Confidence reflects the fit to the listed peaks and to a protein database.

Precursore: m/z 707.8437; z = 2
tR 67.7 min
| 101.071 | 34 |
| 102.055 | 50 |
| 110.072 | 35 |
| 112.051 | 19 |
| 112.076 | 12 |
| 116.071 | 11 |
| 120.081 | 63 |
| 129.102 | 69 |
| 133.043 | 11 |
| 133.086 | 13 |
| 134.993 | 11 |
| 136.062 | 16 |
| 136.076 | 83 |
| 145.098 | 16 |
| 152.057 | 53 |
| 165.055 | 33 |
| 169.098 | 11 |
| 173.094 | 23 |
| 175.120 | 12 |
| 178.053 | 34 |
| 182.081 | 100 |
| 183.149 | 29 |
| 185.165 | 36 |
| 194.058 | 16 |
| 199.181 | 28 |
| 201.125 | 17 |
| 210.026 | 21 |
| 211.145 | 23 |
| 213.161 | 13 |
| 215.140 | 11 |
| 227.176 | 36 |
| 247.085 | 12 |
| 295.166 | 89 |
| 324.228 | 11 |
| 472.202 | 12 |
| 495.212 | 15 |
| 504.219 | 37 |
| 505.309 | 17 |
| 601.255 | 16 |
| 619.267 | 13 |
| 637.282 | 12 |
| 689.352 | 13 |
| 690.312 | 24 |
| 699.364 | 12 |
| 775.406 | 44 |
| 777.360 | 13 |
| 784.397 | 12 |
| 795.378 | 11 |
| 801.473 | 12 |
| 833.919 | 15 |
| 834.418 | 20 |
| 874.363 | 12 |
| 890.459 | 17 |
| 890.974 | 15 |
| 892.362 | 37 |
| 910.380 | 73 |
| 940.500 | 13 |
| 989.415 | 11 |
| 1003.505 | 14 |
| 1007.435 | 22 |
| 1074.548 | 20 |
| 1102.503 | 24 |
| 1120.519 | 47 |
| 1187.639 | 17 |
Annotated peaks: 102.055 E immonium | 120.081 F immonium | 136.076 Y immonium | 145.098 a2 | 173.094 b2 | 182.081 y1 | 183.149 int(PI-28) | 199.181 int(IL-28) | 211.145 int(PI) | 227.176 int(IL) | 295.166 y2 | 324.228 int(PIL) | 472.202 b5-18 | 505.309 y4 | 637.282 b6 | 689.352 y6-18 | 690.312 b7-18 | 910.380 b9 | 989.415 b10-18 | 1007.435 b10 | 1102.503 b11-18 | 1120.519 b11
Call: TATESFASDPILY
Probability: 99%
Modified residues: none
Theoretical neutral mass: 1413.6664 Da
Error: +4.6 ppm
Explained intensity: 48%
Bonds covered: 6 of 12
Protein's organism: Homo sapiens
Measured neutral mass: 1413.673 Da
Specificity: one end was not made by the enzyme
Order taken from the database: T1-A2, T3-F6, A7-D9

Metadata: Sample: Homo sapiens. Recorded for this sample: genotype: CPE knockout. Peptides were generated by digestion with trypsin. The peptides were measured on Orbitrap Exploris 480.